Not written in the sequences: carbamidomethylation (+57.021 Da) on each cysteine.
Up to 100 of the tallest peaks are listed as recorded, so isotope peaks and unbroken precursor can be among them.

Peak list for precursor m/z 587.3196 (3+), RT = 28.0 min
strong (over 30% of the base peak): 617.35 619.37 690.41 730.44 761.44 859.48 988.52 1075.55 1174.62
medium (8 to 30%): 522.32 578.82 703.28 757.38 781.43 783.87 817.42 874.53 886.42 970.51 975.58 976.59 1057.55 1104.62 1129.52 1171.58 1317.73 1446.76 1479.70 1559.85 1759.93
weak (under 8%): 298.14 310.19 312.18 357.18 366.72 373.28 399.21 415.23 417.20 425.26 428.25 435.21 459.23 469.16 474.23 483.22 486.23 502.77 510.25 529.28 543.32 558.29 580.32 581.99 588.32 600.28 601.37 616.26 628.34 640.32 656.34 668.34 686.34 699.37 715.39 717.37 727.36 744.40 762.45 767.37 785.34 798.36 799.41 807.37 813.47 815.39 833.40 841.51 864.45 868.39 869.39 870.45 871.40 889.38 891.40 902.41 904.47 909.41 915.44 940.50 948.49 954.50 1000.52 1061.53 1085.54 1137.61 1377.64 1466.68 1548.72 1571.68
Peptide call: AELENVETLAAPPLHR 0.99
Modified residues: none
Elemental formula: C77H126N22O25
Theoretical neutral mass: 1758.9264 Da
Share of listed intensity explained: 30%
Bond coverage: 12 of 15
Residues the ladder does not order: A1-E2, N5-V6, H15-R16
Annotation:
619.37  y5
761.44  y7
690.41  y6
1446.76  y13
522.32  y4
874.53  y8
975.58  y9
886.42  b8
1104.62  y10
1559.85  y14
1317.73  y12
976.59  y9 13C
656.34  b6
425.26  y3
767.37  b7-H2O
762.45  y7 13C
310.19  y5++
312.18  y2
Likely also present: VSEEIEDIIK (2+), giving y3 373.28, y5 617.35, y6 730.44, y7 859.48, b8 915.44, y8 988.52, y9 1075.55

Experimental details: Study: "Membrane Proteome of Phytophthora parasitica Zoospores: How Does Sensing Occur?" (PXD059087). Material from Phytophthora nicotianae was analysed. Sample conditions: material: zoospore flagella membrane fraction; time: zoospore stage; medium: V8 liquid medium, then 2% water agar for 7 days, zoospores released in water; extract: membrane-enriched (Mem-PER), SDS-PAGE gel band in-gel tryptic digest. Enzymatic digestion was performed using trypsin. Tandem mass spectra were obtained on timsTOF Pro.